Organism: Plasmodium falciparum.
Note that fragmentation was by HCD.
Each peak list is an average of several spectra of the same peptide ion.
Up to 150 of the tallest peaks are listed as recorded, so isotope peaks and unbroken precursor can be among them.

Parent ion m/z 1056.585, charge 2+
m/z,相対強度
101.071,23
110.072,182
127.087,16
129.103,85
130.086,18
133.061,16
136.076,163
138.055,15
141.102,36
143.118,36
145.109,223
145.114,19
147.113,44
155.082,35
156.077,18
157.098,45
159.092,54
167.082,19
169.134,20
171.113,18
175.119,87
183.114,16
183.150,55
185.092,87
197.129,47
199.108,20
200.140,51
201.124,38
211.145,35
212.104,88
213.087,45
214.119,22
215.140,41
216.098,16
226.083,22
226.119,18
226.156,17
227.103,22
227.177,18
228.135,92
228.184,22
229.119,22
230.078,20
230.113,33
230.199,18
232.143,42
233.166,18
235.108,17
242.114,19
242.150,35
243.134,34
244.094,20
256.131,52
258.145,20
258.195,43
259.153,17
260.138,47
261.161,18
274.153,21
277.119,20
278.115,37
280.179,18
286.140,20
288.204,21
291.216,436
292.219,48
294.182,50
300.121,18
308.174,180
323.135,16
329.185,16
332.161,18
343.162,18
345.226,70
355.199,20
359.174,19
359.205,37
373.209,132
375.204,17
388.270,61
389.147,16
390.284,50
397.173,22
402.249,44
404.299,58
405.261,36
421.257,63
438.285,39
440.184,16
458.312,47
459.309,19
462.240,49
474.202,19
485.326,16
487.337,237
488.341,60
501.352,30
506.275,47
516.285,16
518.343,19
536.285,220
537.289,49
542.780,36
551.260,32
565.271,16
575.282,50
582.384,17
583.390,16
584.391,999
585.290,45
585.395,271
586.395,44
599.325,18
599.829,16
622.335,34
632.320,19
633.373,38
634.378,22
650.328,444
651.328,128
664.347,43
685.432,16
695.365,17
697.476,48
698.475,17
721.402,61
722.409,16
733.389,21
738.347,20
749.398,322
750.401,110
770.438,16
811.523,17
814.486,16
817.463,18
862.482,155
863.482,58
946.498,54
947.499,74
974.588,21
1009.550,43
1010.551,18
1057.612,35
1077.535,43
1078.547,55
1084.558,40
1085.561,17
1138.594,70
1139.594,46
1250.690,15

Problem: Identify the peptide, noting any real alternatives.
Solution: [+144.1021]-YIDNVLFEYNLPPVK[+144.1021]
Est. probability: 99%

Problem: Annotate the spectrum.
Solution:
y1	291.216
y2	390.284
y3	487.337
y4	584.391
y5	697.476
y6	811.523
y7	974.588
y9	1250.690
b1	308.174
b2	421.257
b3	536.285
b4	650.328
b5	749.398
b6	862.482
b7	1009.550
b8	1138.594
b4-H2O	632.320
a1	280.179
a4	622.335
a5	721.402
internal PV-CO	169.134
internal LP-CO	183.150
internal PV	197.129
internal NL-CO	200.140
internal ID-CO	201.124
internal LP	211.145
internal NV	214.119
internal NL	228.135
internal ID	229.119
internal DN	230.078
internal LF-CO	233.166
internal LF	261.161
internal FE	277.119
internal YN	278.115
internal PPV	294.182
internal IDN	343.162
internal FEY	440.184
Y immonium	136.076
whole tag	145.109
y1 isotope	292.219
y3 isotope	488.341
b3 isotope	537.289
y4 isotope	585.395
y4 2nd isotope	586.395
b4 isotope	651.328
y5 isotope	698.475
a5 isotope	722.409
b5 isotope	750.401
b6 isotope	863.482
b7 isotope	1010.551
b8 isotope	1139.594

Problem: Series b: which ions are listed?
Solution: b1, b2, b3, b4, b5, b6, b7 and b8.

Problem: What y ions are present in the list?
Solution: y1, y2, y3, y4, y5, y6, y7 and y9.

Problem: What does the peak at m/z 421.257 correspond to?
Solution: That's b2 at m/z 421.257, in other words the first 2 residues (YI), charge 1+.